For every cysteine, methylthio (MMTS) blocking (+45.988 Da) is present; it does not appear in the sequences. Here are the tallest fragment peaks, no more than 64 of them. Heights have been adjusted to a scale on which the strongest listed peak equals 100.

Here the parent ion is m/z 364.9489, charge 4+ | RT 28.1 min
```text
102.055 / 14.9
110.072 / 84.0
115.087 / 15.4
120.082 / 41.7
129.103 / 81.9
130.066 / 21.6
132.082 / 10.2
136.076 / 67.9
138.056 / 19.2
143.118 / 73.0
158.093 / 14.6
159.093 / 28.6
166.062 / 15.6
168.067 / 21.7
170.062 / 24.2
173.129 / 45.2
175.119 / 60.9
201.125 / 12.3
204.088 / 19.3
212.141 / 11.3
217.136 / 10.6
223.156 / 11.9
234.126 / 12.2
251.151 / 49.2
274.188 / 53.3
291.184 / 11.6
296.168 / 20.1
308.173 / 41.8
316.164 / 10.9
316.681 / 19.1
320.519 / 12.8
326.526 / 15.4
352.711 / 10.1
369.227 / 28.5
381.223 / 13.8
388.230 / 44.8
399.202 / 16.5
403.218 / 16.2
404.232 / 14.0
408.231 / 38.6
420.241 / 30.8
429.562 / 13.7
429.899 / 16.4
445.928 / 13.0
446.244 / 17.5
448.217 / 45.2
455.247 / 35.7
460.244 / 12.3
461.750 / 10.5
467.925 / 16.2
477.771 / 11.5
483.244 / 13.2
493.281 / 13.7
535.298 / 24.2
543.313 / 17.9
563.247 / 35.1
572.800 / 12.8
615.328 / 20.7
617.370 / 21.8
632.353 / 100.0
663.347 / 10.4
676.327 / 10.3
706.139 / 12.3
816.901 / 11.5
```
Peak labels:
632.353  y(5)
110.072  imm. H
143.118  a(2)
175.119  y(1)
274.188  y(2)
388.230  y(3)
308.173  b(3)
120.082  imm. F
535.298  y(4)
615.328  y(5)-NH3
316.681  y(5)++
429.899  y(10)+++ M+1
102.055  imm. E
158.093  y(1)-NH3
429.562  y(10)+++
493.281  int LHLE
461.750  b(8)++
Putative peptide: GLHLEM[Oxidation]KPFNVR
Estimated confidence: firm, 99%
Formula: C65H105N19O17S | Monoisotopic mass: 1455.7657 Da | Intensity explained: 39% | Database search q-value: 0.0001 | Protein: NADPH-dependent 1-acyldihydroxyacetone phosphate reductase (AYR1, P40471) | Taxon: Saccharomyces cerevisiae | Observed mass: 1455.766 Da | Stretches of unproven order: G1-L2, L4-K7

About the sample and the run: The sample under study is from Saccharomyces cerevisiae. Conditions of this sample: material: mitochondria; method: Orbitrap Exploris 480, DDA positive mode. The protease used was trypsin.